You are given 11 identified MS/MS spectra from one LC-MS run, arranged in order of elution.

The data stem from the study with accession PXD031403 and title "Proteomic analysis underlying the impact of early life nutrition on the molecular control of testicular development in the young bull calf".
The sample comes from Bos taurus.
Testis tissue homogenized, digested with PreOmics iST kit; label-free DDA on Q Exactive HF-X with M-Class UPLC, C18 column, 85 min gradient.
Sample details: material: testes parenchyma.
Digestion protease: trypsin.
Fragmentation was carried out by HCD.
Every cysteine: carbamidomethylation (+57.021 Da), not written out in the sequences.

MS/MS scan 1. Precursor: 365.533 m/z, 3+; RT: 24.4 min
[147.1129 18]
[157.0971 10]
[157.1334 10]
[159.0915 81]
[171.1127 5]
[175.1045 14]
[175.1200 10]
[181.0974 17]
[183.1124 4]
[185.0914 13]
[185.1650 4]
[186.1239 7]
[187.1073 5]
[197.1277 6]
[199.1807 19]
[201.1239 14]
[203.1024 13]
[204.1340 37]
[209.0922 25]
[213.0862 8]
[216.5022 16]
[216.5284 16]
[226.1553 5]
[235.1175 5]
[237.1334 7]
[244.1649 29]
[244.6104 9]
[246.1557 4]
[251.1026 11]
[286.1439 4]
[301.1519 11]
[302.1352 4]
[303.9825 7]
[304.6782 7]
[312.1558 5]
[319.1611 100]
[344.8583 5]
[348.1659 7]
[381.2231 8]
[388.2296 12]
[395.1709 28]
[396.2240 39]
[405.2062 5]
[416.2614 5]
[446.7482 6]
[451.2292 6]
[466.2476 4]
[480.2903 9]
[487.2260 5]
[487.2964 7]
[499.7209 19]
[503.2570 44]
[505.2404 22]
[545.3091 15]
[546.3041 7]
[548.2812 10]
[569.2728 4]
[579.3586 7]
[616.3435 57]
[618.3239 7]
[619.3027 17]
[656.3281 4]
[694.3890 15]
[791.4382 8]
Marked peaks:
- y1, 147.1129
- a2, 175.1045
- b2-H2O, 185.0914
- b2, 203.1024
- y2-H2O, 226.1553
- y2, 244.1649
- b3-H2O, 286.1439
- y3, 381.2231
- y7 2+, 396.2240
- y8 2+, 446.7482
- y4, 480.2903
- y5, 579.3586
- y6, 694.3890
- y7, 791.4382
Peptide: TTTPDVVHPK
Confidence in the match: confident
Competing matches: -
Modifications: none
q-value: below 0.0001
From protein: Oxidation resistance protein 1 (OXR1, A5PKL1)

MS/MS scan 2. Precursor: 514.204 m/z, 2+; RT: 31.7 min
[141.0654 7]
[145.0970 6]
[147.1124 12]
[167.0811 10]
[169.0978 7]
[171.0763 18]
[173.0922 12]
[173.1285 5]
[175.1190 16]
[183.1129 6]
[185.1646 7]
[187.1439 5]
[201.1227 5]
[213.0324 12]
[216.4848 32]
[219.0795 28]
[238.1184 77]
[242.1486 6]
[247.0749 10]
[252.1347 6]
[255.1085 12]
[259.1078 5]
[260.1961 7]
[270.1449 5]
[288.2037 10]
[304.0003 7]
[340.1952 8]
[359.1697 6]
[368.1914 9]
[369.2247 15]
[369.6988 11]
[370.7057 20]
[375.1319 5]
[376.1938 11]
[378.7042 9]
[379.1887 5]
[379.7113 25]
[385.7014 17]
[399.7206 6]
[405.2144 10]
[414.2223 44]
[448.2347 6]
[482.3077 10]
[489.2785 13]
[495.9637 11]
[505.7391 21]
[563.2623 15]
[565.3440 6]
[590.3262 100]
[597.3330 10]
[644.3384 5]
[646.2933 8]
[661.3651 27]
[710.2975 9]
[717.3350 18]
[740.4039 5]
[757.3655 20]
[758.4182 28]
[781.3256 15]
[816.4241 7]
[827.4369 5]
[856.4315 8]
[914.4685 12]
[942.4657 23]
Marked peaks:
- y1, 175.1190
- a2, 219.0795
- b2, 247.0749
- y3, 448.2347
- y4, 563.2623
- y5, 710.2975
- y6-CH4SO, 717.3350
Peptide: DMAM(ox)DICR
Confidence in the match: fairly confident
Competing matches: -
Modifications: oxidation on M4
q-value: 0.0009
From protein: procollagen-lysine 5-dioxygenase (PLOD3, F1MET0)
Apparently also in the isolation window: TAVCDIPPR, charge 2, m/z 514.76; its peaks: b2 173.0922, y3 369.2247, y4 482.3077, y5 597.3330, y6 757.3655, y7 856.4315

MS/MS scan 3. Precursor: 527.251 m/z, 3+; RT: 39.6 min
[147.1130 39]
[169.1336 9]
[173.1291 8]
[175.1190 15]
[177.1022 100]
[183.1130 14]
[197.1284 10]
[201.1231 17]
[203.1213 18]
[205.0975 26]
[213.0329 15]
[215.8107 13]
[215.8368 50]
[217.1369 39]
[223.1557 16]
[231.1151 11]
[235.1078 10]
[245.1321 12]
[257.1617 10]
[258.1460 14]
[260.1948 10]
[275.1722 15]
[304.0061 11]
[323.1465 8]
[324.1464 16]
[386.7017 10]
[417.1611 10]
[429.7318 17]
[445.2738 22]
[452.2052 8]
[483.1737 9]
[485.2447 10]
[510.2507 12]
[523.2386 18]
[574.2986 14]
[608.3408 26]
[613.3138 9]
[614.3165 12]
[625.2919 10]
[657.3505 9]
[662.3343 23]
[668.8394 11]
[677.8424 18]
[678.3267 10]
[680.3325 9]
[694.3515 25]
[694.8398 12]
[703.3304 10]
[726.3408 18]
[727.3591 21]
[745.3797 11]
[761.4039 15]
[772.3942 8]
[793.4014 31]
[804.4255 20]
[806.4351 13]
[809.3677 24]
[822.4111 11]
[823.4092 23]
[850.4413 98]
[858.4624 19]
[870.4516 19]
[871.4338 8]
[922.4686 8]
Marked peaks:
- y1, 147.1130
- y2, 260.1948
- y13 2+, 726.3408
- y8-CH4SO, 806.4351
- y8, 870.4516
Peptide: GACANHVSTM(ox)AGFLK
Confidence in the match: fairly confident
Competing matches: -
Modifications: oxidation on M10
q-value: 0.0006
From protein: Drebrin-like protein (DBNL, A6H7G2)

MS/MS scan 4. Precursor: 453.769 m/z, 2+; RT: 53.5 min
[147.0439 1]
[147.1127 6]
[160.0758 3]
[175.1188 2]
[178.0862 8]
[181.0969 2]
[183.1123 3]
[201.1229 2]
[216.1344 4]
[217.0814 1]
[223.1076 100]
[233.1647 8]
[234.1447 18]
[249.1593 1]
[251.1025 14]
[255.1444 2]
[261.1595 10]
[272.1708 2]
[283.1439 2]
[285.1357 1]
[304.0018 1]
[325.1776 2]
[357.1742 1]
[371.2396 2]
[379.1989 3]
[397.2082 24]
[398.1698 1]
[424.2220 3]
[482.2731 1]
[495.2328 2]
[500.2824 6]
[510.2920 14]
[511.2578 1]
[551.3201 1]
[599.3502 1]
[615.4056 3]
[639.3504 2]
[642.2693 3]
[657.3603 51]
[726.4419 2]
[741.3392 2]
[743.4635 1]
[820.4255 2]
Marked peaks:
- y1, 147.1127
- y5, 615.4056
- y6-NH3, 726.4419
- y6, 743.4635
Peptide: YQELLIK
Confidence in the match: fairly confident
Competing matches: -
Modifications: none
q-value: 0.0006
From protein: Golgin A4 (GOLGA4, A0A3Q1N365)

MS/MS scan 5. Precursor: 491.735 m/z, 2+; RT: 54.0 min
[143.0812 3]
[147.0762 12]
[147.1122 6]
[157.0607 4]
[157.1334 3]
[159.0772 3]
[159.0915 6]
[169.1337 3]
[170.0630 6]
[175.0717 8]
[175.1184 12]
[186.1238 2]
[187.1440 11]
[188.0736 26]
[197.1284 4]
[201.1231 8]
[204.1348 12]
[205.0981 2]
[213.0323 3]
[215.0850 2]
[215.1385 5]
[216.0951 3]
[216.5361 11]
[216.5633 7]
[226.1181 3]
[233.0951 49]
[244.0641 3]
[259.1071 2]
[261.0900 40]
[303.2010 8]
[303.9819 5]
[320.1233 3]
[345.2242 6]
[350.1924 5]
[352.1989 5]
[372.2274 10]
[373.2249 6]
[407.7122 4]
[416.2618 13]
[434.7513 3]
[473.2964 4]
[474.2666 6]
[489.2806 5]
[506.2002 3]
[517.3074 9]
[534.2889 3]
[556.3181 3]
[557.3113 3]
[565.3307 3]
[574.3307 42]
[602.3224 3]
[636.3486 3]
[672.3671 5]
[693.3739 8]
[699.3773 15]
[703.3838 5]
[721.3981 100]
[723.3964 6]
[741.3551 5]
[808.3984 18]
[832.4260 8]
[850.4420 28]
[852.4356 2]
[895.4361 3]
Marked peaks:
- a2, 147.0762
- y1, 147.1122
- b2-H2O, 157.0607
- Imm-W, 159.0915
- b2, 175.0717
- y2-H2O, 186.1238
- y2, 204.1348
- y3, 303.2010
- y4, 489.2806
- y5, 636.3486
- y6, 693.3739
- y7, 808.3984
- y8, 895.4361
Peptide: SSDGFWVGK
Confidence in the match: fairly confident
Competing matches: -
Modifications: none
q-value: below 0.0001
From protein: Ubiquitin carboxyl-terminal hydrolase 48 (USP48, A0AAA9TUA9)
Apparently also in the isolation window: MEFGTAGLR, charge 2, m/z 491.24; its peaks: y1 175.1184, b2 261.0900, y3 345.2242, y4 416.2618, y5 517.3074, y6 574.3307, y7 721.3981, y8 850.4420

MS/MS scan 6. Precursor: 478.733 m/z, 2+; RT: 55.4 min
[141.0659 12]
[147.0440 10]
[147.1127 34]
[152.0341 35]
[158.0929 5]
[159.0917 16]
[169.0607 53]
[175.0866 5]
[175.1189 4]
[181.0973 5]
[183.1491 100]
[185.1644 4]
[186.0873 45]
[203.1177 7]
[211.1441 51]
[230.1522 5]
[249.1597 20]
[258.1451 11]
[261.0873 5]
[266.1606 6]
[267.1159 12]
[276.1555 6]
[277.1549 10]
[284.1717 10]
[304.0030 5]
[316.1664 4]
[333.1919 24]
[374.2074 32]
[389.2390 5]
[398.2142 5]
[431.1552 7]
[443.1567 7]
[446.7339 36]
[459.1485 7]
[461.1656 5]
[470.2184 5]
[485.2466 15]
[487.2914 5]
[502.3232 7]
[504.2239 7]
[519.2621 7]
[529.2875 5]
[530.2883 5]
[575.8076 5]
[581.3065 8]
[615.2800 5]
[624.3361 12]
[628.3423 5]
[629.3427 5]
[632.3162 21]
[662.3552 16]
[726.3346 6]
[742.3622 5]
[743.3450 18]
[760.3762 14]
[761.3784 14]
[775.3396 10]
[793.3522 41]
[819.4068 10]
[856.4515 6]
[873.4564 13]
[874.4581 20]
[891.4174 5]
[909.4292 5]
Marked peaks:
- y1, 147.1127
- y2-H2O, 258.1451
- a2, 267.1159
- y2, 276.1555
- y3, 389.2390
- prec-CH4SO 2+, 446.7339
- prec-NH3 2+, 470.2184
- y4, 502.3232
- b4-CH4SO, 504.2239
- y5, 662.3552
Peptide: M(ox)FCLIEK
Confidence in the match: fairly confident
Competing matches: -
Modifications: oxidation on M1
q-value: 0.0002
From protein: Interferon-induced GTP-binding protein Mx1 (MX1, P79135)
Apparently also in the isolation window: GQPIYIQFSNHK, charge 3, m/z 477.92; its peaks: b2 186.0873, y2 284.1717, y3 398.2142, y4 485.2466, y5 632.3162, y6 760.3762, y7 873.4564

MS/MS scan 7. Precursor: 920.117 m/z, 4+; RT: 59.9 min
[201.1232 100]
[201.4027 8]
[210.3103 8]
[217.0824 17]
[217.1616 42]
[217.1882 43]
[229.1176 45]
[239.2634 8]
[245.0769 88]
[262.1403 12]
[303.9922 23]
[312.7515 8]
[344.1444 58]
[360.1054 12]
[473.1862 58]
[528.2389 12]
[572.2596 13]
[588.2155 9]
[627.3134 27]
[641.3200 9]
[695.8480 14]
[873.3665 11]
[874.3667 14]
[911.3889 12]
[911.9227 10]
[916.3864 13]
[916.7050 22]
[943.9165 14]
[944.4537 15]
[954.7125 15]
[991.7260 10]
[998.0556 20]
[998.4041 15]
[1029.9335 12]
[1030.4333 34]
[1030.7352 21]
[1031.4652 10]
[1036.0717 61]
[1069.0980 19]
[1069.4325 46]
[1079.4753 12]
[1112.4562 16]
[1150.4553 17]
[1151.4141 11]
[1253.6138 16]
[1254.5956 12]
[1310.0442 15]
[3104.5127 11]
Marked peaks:
- a2, 201.1232
- int DE-CO, 217.0824
- b2, 229.1176
- int DE, 245.0769
- y2, 262.1403
- b3, 344.1444
- int DED, 360.1054
- b4, 473.1862
- y4, 528.2389
- b5, 572.2596
- y11 2+, 627.3134
- y5, 641.3200
- y12 2+, 695.8480
- y23 3+, 873.3665
- y24 3+, 916.3864
- y16 2+, 943.9165
- y25 3+, 954.7125
- y18 2+, 1029.9335
- y27 3+, 1036.0717
- y28 3+, 1069.0980
- y28 3+ isotope, 1069.4325
- y19 2+, 1079.4753
- y30 3+, 1150.4553
- y11, 1253.6138
Peptide: DLDEVDEDEDDDDVGDHDEDHPGMEVVLHEDK
Confidence in the match: fairly confident
Competing matches: -
Modifications: none
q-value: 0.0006
From protein: 116 kDa U5 small nuclear ribonucleoprotein component (EFTUD2, A4FUD3)

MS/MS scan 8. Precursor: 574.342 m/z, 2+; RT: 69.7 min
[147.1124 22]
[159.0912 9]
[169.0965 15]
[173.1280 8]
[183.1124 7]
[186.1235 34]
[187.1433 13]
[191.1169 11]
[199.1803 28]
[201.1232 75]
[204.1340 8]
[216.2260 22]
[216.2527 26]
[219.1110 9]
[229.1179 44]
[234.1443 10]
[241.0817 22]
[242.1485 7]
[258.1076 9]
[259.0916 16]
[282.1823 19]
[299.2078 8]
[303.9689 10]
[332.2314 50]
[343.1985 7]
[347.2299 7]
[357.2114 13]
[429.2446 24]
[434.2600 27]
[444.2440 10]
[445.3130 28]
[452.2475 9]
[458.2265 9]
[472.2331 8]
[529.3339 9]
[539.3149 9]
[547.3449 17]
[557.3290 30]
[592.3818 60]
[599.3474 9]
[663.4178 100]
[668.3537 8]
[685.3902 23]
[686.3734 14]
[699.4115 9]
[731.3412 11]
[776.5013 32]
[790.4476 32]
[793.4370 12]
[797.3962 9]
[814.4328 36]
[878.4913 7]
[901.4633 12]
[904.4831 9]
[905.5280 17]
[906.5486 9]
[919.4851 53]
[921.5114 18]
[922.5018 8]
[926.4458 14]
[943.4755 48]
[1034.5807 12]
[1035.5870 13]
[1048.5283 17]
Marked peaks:
- y1, 147.1124
- a2, 199.1803
- b4-H2O, 452.2475
- y7, 793.4370
- y8-NH3, 904.4831
- y8, 921.5114
- y9, 1034.5807
- y9 isotope, 1035.5870
Peptide: LLQDYGLVVK
Confidence in the match: fairly confident
Competing matches: -
Modifications: none
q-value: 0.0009
From protein: Exonuclease 3'-5' domain-containing protein 2 (EXD2, A0AAA9TA89)

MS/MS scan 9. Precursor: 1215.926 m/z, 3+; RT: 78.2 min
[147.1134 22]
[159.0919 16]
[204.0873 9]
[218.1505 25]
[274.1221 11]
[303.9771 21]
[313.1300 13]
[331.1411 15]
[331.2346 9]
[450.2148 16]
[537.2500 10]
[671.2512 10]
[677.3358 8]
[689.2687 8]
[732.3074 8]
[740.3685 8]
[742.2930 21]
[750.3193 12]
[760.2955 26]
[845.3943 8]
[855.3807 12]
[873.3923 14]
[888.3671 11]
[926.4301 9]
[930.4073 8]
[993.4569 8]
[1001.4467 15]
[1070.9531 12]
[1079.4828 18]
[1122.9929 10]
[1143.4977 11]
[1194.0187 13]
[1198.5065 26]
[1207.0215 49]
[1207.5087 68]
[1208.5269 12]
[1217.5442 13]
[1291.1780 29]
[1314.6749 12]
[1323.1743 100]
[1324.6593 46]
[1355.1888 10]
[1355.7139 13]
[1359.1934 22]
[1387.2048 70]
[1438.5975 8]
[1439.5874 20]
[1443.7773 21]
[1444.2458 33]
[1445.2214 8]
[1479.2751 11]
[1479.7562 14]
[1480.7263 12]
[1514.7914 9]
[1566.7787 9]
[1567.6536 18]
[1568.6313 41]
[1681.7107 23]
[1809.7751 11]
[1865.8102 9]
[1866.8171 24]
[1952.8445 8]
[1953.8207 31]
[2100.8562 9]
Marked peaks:
- b6-H2O, 671.2512
- y14-NH3 2+, 677.3358
- b6, 689.2687
- a7, 732.3074
- y8, 740.3685
- b7-H2O, 742.2930
- b7, 760.2955
- a8, 845.3943
- b8-H2O, 855.3807
- b8, 873.3923
- y10, 926.4301
- b9, 930.4073
- b10, 1001.4467
- y27-CH4SO 2+, 1291.1780
- y27-NH3 2+, 1314.6749
- y27 2+, 1323.1743
- y29 2+, 1387.2048
- b29-NH3 2+, 1445.2214
- y31 2+, 1479.2751
- y32 2+, 1514.7914
- y16, 1566.7787
Peptide: EEETEAAIGAPPAATEGPETKPVLM(ox)ALGEGPGAEGPR
Confidence in the match: fairly confident
Competing matches: -
Modifications: oxidation on M25
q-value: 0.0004
From protein: Transcription intermediary factor 1-beta (TRIM28, E1BJG5)

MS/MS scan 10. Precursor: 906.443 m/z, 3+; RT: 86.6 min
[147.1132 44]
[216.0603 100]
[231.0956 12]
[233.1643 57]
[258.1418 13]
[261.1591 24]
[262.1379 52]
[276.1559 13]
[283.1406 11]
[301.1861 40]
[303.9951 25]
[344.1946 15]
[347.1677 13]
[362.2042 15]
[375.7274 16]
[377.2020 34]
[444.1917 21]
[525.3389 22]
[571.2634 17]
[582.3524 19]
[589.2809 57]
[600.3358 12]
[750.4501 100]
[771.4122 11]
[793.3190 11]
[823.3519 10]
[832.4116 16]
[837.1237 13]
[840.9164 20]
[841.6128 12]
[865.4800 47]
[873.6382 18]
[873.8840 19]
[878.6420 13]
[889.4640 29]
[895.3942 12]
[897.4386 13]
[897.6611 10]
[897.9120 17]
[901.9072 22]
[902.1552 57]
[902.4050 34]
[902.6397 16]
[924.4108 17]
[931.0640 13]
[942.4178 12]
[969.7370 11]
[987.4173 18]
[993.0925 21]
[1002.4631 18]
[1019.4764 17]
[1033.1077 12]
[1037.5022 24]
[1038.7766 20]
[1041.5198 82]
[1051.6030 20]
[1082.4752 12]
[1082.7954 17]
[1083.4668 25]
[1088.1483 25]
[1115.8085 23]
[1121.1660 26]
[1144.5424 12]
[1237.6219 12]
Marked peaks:
- y1, 147.1132
- b2, 231.0956
- y8 2+, 375.7274
- int PTMN, 444.1917
- y5, 525.3389
- y6, 582.3524
- y8, 750.4501
- b7-H2O, 793.3190
- y17-NH3 2+, 832.4116
- y17 2+, 840.9164
- y9, 865.4800
- b8, 924.4108
- b9-H2O, 1019.4764
- b9, 1037.5022
- y13, 1237.6219
Peptide: TEFTQGM(ox)ILPTMNGESVDPAGPPALK
Confidence in the match: fairly confident
Competing matches: -
Modifications: oxidation on M7
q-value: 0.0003
From protein: Activator of 90 kDa heat shock protein ATPase homolog 1 (AHSA1, Q3T0G3)

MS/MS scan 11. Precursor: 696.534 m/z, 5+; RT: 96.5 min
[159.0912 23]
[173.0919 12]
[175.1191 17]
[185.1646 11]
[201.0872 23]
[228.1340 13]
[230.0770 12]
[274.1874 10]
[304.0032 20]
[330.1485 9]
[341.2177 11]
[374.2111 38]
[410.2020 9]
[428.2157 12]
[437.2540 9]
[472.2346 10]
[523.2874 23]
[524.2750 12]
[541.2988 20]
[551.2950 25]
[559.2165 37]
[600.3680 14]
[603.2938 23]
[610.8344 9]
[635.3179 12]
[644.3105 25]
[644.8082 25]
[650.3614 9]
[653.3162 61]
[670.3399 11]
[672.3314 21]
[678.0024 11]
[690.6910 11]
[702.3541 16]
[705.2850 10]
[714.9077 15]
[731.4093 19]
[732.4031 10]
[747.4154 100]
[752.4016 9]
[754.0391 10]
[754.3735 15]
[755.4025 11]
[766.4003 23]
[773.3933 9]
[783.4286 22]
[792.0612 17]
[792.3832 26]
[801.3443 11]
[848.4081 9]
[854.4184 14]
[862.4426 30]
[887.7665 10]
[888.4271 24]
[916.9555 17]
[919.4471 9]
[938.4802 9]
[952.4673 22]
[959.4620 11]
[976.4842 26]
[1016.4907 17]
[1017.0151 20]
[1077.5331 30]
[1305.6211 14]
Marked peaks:
- Imm-W, 159.0912
- a2, 173.0919
- y1, 175.1191
- b2, 201.0872
- int DIQA, 428.2157
- y16 3+, 635.3179
- y17 3+, 678.0024
- b6, 705.2850
- y19 3+, 754.0391
- y19 3+ isotope, 754.3735
- y12 2+, 766.4003
- y20 3+, 792.0612
- b7-NH3, 801.3443
- y22 3+, 887.7665
- y15 2+, 916.9555
- y16 2+, 952.4673
- y17 2+, 1016.4907
Peptide: AENNEFITWNDIQASVDHVNRVVQEEHER
Confidence in the match: fairly confident
Competing matches: -
Modifications: none
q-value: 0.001
From protein: Ras GTPase-activating-like protein IQGAP1 (IQGAP1, A0A3Q1MIB0)